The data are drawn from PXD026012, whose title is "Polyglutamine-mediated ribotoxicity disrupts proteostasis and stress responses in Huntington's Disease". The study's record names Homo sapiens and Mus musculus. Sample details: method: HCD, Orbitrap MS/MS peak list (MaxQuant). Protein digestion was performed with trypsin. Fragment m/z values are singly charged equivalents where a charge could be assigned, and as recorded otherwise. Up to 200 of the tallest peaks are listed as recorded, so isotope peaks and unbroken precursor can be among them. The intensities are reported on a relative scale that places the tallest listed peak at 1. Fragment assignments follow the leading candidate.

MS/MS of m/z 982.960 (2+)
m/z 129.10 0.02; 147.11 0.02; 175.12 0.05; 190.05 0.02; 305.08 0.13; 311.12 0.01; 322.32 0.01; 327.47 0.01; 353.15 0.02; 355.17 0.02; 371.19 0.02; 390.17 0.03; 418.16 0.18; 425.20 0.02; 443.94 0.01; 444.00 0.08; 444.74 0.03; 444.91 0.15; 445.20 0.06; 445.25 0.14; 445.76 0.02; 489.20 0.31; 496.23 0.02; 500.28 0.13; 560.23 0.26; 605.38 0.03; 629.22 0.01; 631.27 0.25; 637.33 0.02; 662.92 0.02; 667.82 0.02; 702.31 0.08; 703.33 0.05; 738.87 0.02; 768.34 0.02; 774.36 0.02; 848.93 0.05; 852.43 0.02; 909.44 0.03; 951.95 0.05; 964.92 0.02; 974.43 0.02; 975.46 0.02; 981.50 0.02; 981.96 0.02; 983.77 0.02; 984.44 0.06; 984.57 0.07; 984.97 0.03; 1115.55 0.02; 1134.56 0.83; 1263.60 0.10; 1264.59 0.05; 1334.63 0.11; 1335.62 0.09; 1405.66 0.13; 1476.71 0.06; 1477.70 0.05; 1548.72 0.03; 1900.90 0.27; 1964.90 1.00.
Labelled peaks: 175.12 y1, 190.05 b1, 305.08 b2, 353.15 SQH internal, 371.19 DLAA internal, 390.17 a3, 418.16 b3, 425.20 b4-CH4SO, 489.20 b4, 496.23 b5-CH4SO, 500.28 y4, 560.23 b5, 631.27 b6, 637.33 y5, 667.82 y13^2, 702.31 b7, 703.33 y14^2, 738.87 y15^2, 852.43 y7, 909.44 y8, 974.43 precursor-NH3^2, 1134.56 y11, 1263.60 y12, 1334.63 y13, 1405.66 y14, 1476.71 y15, 1477.70 y15 isotope, 1964.90 precursor
Hits:
- (+42.01)-M(+15.99)DLAAAAEPGAGSQHPEVR, probability 99%
Modified residues: acetylation on the N-terminus and oxidation on M1
Theoretical neutral mass: 1963.9058 Da
Intensity explained: 73%
From protein: DNA replication licensing factor MCM6 (Mcm6, P97311)
Protein positions: 1-19
Organism: Mus musculus
Precursor neutral mass: 1963.905 Da
Stretches of unproven order: P9-A11, S13-Q14, P16-V18